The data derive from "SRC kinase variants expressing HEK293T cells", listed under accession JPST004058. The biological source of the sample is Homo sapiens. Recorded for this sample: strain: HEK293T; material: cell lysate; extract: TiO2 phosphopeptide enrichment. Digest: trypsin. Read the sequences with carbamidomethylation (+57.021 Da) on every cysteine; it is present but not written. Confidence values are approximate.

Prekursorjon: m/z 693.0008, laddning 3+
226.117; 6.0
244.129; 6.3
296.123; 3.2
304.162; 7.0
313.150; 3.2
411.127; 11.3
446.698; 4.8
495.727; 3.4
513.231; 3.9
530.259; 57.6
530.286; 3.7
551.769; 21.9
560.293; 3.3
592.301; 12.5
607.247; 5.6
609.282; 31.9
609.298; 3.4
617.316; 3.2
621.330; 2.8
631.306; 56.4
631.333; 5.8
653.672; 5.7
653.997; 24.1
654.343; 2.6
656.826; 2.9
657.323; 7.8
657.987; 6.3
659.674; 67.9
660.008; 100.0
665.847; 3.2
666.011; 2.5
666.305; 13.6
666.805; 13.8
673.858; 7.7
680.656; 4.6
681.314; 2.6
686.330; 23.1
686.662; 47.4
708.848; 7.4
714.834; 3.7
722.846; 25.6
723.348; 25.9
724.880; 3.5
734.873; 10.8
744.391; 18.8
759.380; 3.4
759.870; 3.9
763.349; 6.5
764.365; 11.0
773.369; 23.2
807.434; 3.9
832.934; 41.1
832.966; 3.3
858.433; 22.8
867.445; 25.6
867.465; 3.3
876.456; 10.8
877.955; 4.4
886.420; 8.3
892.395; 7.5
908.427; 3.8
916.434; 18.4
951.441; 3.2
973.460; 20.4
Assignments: y2 +ER 304.162, y12 2+ 722.846, b9 916.434, y12 2+ iso1 723.348
Peptide: ALYTPSGEPIQSWDDIER - tentative
Precursor neutral mass: 2075.981 Da